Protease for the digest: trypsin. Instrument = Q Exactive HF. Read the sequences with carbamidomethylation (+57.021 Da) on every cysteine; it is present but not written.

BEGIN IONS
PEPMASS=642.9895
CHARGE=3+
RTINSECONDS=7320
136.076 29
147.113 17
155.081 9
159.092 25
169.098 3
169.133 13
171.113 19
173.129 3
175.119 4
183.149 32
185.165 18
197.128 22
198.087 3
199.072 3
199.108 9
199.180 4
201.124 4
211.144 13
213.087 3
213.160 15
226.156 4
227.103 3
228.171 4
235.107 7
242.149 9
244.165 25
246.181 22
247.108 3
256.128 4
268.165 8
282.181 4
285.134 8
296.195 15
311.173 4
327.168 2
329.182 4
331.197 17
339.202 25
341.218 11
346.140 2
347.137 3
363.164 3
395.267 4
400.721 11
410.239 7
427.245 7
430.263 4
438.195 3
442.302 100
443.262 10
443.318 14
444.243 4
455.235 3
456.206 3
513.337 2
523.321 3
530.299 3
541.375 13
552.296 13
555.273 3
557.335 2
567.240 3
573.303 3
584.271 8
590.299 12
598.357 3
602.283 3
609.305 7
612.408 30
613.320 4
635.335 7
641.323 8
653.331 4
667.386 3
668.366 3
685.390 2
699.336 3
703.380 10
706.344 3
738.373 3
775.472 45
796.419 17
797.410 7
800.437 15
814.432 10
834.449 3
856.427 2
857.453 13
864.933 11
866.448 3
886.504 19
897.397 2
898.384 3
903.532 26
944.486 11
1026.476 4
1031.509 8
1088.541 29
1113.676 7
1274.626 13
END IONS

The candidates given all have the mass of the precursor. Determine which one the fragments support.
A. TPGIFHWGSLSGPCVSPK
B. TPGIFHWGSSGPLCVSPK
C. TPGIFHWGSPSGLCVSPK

Answer: B
b and y ion matches: 15 for A, 19 for B and 16 for C.

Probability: 0.99
Matched peaks: y1 = 147.113, Imm-W = 159.092, a2 = 171.113, b2 = 199.108, y2-H2O = 226.156, y2 = 244.165, b3 = 256.128, internal-PGI = 268.165, b6²⁺ = 327.168, y3 = 331.197, internal-CVS = 347.137, y7²⁺ = 400.721, y4 = 430.263, internal-PGIFH = 552.296, y5 = 590.299, y17³⁺ = 609.305, b6-H2O = 635.335, b6 = 653.331, y6 = 703.380, y13²⁺ = 706.344, internal-PGIFHW = 738.373, y7 = 800.437, y16-NH3²⁺ = 856.427, y8 = 857.453, y16²⁺ = 864.933, y9 = 944.486, y10 = 1031.509, y11 = 1088.541, y12 = 1274.626
Probable co-eluting peptide: VLQSLGSEPIQYAVPVVK/3 at m/z 643.03, with b2 = 213.160, y2 = 246.181, b3 = 341.218, y4 = 442.302, b6 = 598.357, y6 = 612.408, b7 = 685.390, y7 = 775.472, b8 = 814.432, y8 = 903.532